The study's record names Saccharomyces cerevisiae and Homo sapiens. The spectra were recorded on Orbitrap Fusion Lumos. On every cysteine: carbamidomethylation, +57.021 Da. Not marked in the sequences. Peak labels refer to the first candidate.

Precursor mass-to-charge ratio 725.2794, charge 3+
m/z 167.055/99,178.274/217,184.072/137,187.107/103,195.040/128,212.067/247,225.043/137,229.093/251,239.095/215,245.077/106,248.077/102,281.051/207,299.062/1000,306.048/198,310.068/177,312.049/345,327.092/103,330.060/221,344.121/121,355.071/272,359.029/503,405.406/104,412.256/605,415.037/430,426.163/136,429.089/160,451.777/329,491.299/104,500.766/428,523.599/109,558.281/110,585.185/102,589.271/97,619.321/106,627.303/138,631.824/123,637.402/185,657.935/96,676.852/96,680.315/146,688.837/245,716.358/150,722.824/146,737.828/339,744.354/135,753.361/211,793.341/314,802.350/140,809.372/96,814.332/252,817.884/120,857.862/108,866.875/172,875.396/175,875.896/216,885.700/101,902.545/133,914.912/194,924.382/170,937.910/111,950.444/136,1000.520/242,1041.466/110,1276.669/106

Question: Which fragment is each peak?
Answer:
212.07: b2-NH3
229.09: b2
327.09: b3-NH3
344.12: b3
412.26: y4-H3PO4
500.77: y9-H3PO4^2
558.28: y10-H3PO4^2
585.19: b5-NH3
589.27: PVS[Phospho]PK internal
637.40: y6-H3PO4
680.32: y12-H3PO4^2
737.83: y13-H3PO4^2
802.35: y14-H3PO4^2
866.88: y15-H3PO4^2
924.38: y16-H3PO4^2
1000.52: y9-H3PO4

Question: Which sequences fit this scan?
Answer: NNDEEDDEDPVS[Phospho]PKPVS[Phospho]K [99%]

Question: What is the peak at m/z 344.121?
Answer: At m/z 344.121: b3, corresponding to the first 3 residues (NND), charge 1+.